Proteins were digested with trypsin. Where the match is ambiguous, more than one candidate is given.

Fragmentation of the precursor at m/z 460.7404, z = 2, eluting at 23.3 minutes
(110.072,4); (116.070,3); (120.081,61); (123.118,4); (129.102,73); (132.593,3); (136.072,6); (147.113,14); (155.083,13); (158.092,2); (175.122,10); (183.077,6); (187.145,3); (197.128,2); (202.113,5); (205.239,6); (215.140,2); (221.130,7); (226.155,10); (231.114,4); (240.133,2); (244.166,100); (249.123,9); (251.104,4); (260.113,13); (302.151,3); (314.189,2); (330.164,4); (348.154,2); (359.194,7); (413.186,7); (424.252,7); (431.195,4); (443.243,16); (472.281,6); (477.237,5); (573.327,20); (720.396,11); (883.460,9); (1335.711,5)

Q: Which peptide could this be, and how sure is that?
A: EAFTLDPK
Certainty: very high

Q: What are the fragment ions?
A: 244.166 (y2), 129.102 (y1-H2O), 120.081 (immonium F), 573.327 (y5), 147.113 (y1), 720.396 (y6), 226.155 (y2-H2O), 249.123 (int. FT), 221.130 (int. FT-CO), 359.194 (y3), 183.077 (b2-H2O), 472.281 (y4), 477.237 (int. FTLD), 231.114 (int. FT-H2O), 431.195 (b4-H2O), 187.145 (int. TL-CO), 348.154 (b3), 215.140 (int. TL), 197.128 (int. TL-H2O)

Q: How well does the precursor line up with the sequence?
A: The computed m/z is 460.7398; the error is therefore +1.2 ppm.

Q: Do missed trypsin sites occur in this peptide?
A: The peptide contains none.

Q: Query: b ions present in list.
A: b3.